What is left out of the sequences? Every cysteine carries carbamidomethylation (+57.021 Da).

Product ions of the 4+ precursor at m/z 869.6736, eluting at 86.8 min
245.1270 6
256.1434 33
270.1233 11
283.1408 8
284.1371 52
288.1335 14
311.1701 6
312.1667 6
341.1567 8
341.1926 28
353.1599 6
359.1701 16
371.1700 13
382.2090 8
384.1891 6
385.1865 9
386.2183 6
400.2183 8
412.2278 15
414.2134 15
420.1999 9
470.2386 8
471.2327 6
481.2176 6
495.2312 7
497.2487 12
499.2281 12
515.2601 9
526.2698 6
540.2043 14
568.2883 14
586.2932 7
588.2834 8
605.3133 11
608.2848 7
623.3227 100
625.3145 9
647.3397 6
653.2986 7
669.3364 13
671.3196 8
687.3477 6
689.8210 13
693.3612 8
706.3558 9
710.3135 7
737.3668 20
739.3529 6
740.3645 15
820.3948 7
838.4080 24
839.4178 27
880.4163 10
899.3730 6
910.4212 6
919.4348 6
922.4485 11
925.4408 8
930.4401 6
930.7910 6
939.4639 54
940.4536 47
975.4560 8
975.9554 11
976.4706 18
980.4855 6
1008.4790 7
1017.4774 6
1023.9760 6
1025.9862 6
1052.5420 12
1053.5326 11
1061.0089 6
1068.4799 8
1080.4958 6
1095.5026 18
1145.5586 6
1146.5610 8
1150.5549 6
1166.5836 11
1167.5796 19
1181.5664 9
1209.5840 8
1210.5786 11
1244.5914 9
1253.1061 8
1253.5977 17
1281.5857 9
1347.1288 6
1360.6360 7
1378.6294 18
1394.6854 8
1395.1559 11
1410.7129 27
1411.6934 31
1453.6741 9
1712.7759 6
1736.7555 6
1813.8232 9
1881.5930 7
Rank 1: AGVWTATPWSGAGLAVHTGEDPFN(+0.98)ITTNPNAHGK
P(correct): 0.70
Other possibilities: AGVWTATPWSGAGLAVHTGEDPFNITTNPNAHGK at M+1 (prob. 0.25)
Protein: Putative Nitrite oxidoreductase, alpha subunit (NITMOv2_4028, A0A0K2GIJ0)
Location: 569-602
Taxon: Nitrospira moscoviensis
Measured neutral mass: 3474.665 Da
Peak identities, taking the likeliest candidate:
- 623.3227: y6
- 939.4639: y9
- 284.1371: int. PW
- 256.1434: int. PW-CO
- 1411.6934: y13
- 341.1926: y3
- 838.4080: y8
- 737.3668: y7
- 1167.5796: y11
- 1253.5977: y25++
- 359.1701: int. WTA
- 412.2278: y4
- 414.2134: b4
- 568.2883: b6-H2O
- 288.1335: int. WT
- 371.1700: int. PWS
- 669.3364: b7-H2O
- 1052.5420: y10
- 499.2281: int. PWSGA
- 497.2487: b5-H2O
- 975.9554: y18++
- 922.4485: y9-NH3
- 1395.1559: y27++
- 270.1233: int. WT-H2O
- 1181.5664: y23++
- 420.1999: int. PNAH
- 1813.8232: y17
- 385.1865: int. TPW
- 515.2601: b5
- 706.3558: y13++
- 1244.5914: y25-H2O++
- 470.2386: y9++
- 1394.6854: y13-NH3
- 283.1408: int. PNA
- 820.3948: y8-H2O
- 586.2932: b6
- 526.2698: y5
- 1712.7759: y16
- 386.2183: a4
- 245.1270: int. PF
- 312.1667: y6++
- 930.4401: y27+++
- 1023.9760: b21-H2O++
- 353.1599: int. PWS-H2O
- 1061.0089: y20++
- 1150.5549: y11-NH3
- 687.3477: b7
- 471.2327: y13+++

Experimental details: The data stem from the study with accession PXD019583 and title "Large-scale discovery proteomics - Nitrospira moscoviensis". The sample was taken from Nitrospira moscoviensis. Recorded for this sample: run type: fraction series; strain: M-1; genome: NZ_CP011801.1; material: cells; medium: NOB mineral salts medium with nitrite; setting: membrane bioreactor, steady state; extract: soluble protein fraction, high pH reversed-phase fractionated; fraction: high pH fraction 7. Proteolysis: trypsin. The peptides were measured on Q Exactive.